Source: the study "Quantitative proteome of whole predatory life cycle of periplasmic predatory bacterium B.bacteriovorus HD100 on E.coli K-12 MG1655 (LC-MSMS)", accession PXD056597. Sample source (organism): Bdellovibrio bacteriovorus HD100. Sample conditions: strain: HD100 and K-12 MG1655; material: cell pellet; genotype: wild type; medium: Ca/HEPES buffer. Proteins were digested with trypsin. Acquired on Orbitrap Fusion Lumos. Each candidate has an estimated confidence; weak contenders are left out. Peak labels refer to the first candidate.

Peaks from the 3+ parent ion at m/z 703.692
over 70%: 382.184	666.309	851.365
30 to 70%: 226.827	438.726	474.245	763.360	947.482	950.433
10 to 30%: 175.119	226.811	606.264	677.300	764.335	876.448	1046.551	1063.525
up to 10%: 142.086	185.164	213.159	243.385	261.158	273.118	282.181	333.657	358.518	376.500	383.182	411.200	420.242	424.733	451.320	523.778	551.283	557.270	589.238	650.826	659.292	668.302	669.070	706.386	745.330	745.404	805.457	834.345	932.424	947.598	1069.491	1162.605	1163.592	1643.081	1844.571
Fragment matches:
y1	175.119
internal VL-CO	185.164
internal VL	213.159
y2-NH3	273.118
internal PLA	282.181
b1	420.242
b2	551.283
y5-NH3	589.238
y5	606.264
y6-H2O	659.292
b3	666.309
y6	677.300
b4	763.360
y7	764.335
y8-NH3	834.345
y8	851.365
b5	876.448
y9-H2O	932.424
b6	947.482
y9	950.433
b7	1046.551
y10	1063.525
Call: (tmtpro)-DMDPLAVLVSSANAMDR [high]
Modified residues: a TMTpro tag on the N-terminus | Molecular formula: C82[13C]7H150N22[15N]2O30S2 | Calculated mass: 2108.0567 Da | Explained intensity: 56% | Backbone bonds with an ion: 13 of 16 | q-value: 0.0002 | Organism: Bdellovibrio bacteriovorus | Precursor neutral mass: 2108.054 Da | Order taken from the database: N13-D16